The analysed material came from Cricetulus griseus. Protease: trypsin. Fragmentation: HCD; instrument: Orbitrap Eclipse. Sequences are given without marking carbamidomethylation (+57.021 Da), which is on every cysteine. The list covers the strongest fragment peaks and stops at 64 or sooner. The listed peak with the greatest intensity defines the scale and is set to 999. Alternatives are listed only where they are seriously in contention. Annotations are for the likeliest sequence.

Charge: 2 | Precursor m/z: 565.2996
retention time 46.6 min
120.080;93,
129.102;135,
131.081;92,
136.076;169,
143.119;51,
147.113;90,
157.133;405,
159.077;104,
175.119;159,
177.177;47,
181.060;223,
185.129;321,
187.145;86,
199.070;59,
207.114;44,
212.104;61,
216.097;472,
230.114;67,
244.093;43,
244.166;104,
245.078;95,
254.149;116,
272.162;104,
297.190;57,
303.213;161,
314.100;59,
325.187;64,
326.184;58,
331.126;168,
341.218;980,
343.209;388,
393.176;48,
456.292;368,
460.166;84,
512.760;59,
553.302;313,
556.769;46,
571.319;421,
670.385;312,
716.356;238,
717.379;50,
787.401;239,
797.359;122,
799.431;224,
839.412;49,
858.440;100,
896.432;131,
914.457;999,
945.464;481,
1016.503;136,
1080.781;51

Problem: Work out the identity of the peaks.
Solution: y1+ (147.11), y2+ (244.17), y3+ (341.22), y5+ (553.30), y6+ (716.36), y7+ (787.40), y8+ (858.44), y9+ (945.46), y10+ (1016.50), b2+ (185.13), b3+ (272.16), y1-H2O+ (129.10), b3-H2O+ (254.15), b4-H2O+ (325.19), a2+ (157.13), int AS-CO (131.08), int AS (159.08), int ASA-H2O (212.10), int ASA (230.11), int SAAY (393.18), imm. Y (136.08)

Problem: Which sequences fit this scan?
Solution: LASAAYPDPPK
How sure: 0.99
Alternatives: none in contention
Probable second peptide in the scan: SQDEVDIPAR (2+), giving y1+ (175.12), b2+ (216.10), b3+ (331.13), y3+ (343.21), y4+ (456.29), b4+ (460.17), y5+ (571.32), y6+ (670.39), y7+ (799.43), y8+ (914.46)